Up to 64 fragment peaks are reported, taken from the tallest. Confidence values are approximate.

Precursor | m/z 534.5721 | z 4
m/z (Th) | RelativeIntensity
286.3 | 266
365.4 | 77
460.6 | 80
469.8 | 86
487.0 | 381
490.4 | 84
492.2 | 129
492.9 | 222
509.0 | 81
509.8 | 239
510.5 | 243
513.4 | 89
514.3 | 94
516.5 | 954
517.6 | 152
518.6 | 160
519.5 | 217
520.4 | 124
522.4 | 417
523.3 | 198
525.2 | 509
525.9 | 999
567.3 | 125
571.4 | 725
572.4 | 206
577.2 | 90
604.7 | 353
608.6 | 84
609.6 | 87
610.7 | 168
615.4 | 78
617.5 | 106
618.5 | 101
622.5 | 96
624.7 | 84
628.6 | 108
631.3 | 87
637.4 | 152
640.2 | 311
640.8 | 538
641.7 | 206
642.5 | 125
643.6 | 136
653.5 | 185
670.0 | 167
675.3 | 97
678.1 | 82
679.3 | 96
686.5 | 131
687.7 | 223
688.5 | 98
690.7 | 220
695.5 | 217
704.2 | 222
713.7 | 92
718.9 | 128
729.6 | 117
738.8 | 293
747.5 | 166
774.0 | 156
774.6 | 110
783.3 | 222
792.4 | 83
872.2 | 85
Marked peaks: {"571.4": "y5", "729.6": "y7 +SA", "365.4": "y7++", "653.5": "b11++", "704.2": "b12++ +T", "747.5": "b13++ +S", "783.3": "b14++ +A", "522.4": "b14+++", "572.4": "y5 isotope"}
Suggested sequence: IKLIQLLKEPETSAPVEVK
Confidence in the match: 90%
Mods: none
Calculated monoisotopic mass: 2134.2613 Da
Precursor error: -0.9 ppm
Matched intensity: 18%
Bonds covered: 4 of 18
Stretches of unproven order: I1-E11, P15-K19

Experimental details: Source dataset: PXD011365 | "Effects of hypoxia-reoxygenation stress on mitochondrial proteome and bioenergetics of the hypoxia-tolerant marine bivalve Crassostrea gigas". Source organism: Magallana gigas. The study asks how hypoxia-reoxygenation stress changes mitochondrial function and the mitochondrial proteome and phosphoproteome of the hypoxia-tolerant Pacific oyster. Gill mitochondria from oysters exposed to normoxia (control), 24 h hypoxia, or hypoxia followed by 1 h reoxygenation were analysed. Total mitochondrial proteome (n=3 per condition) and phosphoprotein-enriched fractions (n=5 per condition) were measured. Conditions of this sample: material: gill mitochondria. Enzyme used for proteolysis: trypsin. Precursors were fragmented using CID. Fragments were measured at unit resolution, so match them within 0.5 m/z.